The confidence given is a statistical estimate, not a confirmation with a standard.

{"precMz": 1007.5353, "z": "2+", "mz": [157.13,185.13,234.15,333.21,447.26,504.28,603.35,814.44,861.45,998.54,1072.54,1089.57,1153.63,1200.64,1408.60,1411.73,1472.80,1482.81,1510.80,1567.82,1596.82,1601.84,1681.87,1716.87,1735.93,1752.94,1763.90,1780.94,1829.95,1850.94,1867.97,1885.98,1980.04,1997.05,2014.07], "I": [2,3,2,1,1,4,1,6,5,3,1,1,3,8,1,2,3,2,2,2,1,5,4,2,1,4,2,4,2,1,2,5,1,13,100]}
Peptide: AILDEYRPNKPNVGNVSK
Confidence: 99%
Modifications: none
Error: -4.1 ppm
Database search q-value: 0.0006
Protein's organism: Sordaria macrospora
Peak assignments:
- 234.15: y2 +SK
- 333.21: y3 +V
- 447.26: y4 +N
- 504.28: y5 +G
- 603.35: y6 +V
- 814.44: y8 +PN
- 1153.63: y11 +PNK
- 1472.80: y13 +YR
- 1601.84: y14 +E
- 1716.87: y15 +D
- 1829.95: y16 +L
- 185.13: b2 +AI
- 861.45: b7
- 1072.54: b9 +PN
- 1200.64: b10 +K
- 1411.73: b12 +PN
- 1510.80: b13 +V
- 1567.82: b14 +G
- 1681.87: b15 +N
- 1780.94: b16 +V
- 1867.97: b17 +S
- 1763.90: b16-NH3
- 1850.94: b17-NH3
- 157.13: a2
- 1482.81: a13
- 1752.94: a16
- 998.54: precursor-H2O^2
- 2014.07: precursor

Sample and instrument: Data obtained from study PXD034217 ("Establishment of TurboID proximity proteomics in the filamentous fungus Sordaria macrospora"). Biological source: Sordaria macrospora. Sample details: material: mycelium; medium: Sordaria Westergaard's medium with 50 nM biotin and 40 mg/L arginine; time: 4 days growth; treatment: biotin boost 10 µM, 30 min; extract: biotin affinity purification (Strep-Tactin). Proteins were proteolysed with trypsin. Mass spectrometer: Q Exactive HF. Multiply charged fragments may be listed at their singly charged m/z, since the data were charge-deconvoluted.